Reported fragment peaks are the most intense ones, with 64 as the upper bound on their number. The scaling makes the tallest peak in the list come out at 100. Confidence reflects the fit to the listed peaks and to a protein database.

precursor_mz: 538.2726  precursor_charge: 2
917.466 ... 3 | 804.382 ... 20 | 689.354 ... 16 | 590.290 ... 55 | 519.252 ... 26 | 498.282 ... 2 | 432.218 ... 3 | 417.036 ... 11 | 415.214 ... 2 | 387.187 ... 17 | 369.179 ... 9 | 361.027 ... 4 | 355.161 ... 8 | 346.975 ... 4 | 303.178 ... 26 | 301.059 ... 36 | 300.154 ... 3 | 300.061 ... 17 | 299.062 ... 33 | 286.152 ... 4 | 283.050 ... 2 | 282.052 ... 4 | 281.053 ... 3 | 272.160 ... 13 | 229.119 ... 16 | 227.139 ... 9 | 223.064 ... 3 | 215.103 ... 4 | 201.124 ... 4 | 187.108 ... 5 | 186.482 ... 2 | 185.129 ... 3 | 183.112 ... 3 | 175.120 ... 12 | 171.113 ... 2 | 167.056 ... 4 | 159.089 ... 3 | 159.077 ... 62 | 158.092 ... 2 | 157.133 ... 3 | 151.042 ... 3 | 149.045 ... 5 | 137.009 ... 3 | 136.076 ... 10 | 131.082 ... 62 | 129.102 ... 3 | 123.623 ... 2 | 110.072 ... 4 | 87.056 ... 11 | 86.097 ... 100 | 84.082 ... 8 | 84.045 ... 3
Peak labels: 175.120 is y1, 303.178 is y2, 432.218 is y3, 519.252 is y4, 590.290 is y5, 689.354 is y6, 804.382 is y7, 917.466 is y8, 159.077 is b2, 272.160 is b3, 387.187 is b4, 158.092 is y1-NH3, 286.152 is y2-NH3, 369.179 is b4-H2O, 131.082 is a2, 157.133 is internal AL-CO, 171.113 is internal VA, 185.129 is internal AL, 187.108 is internal DV-CO, 201.124 is internal LD-CO, 215.103 is internal DV, 229.119 is internal LD, 300.154 is internal ALD, 84.045 is E-H2O immonium, 86.097 is L/I immonium
Peptide candidates:
#1 SALDVASEQR | 0.99
Formula: C43H74N14O18
Matched intensity: 70%
Bond coverage: 8 of 9
Source protein: SET binding factor 1 (Sbf1, M0RAP5)
Position in protein: 722-731
Species: Rattus norvegicus
Residues whose order the peaks leave open: S1-A2

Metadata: The sample analysed here came from Rattus norvegicus. Experimental condition: material: primary embryonic neurons; time: 7 days in vitro; treatment: TRBP antibody immunoprecipitation. Proteins were cut into peptides with trypsin. Run on Q Exactive Plus.